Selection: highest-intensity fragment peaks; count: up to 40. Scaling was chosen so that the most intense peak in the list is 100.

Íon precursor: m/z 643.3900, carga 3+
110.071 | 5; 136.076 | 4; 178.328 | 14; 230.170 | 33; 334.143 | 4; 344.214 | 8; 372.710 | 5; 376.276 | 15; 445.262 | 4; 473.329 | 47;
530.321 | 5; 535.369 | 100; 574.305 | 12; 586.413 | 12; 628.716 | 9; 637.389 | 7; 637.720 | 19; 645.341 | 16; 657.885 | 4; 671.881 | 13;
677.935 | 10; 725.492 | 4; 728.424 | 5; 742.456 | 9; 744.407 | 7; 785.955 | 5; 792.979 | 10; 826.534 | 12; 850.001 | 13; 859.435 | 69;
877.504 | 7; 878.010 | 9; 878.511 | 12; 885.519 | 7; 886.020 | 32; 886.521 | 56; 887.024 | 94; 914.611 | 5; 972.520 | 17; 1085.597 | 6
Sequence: (+229.16)-NTEAVDLITRLPK(+229.16) 99%
Elemental formula: C80[13C]8H152N20[15N]2O25
Organism: Homo sapiens
Precursor neutral mass: 1927.148 Da
Stretches of unproven order: T9-R10
Fragment assignments:
- y1+, 376.276
- y2+, 473.329
- y3+, 586.413
- y7++, 535.369
- y10++, 677.935
- y11++, 742.456
- y12++, 792.979
- b1+, 344.214
- b2+, 445.262
- b3+, 574.305
- b4+, 645.341
- b5+, 744.407
- b6+, 859.435
- b7+, 972.520
- b8+, 1085.597
- b10++, 671.881
- b11++, 728.424
- y4-NH3+, 725.492
- y5-NH3+, 826.534
- p-H2O+++, 637.389
- p-NH3+++, 637.720
- intact tag, 230.170

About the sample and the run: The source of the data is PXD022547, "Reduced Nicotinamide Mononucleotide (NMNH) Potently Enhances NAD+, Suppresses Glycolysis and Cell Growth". Species of origin: Homo sapiens. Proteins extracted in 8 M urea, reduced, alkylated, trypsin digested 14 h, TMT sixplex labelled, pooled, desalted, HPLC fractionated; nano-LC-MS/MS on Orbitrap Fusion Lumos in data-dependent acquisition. Sample details: material: cultured cells. Proteins were digested with trypsin. Run on Orbitrap Fusion Lumos, fragmented with HCD.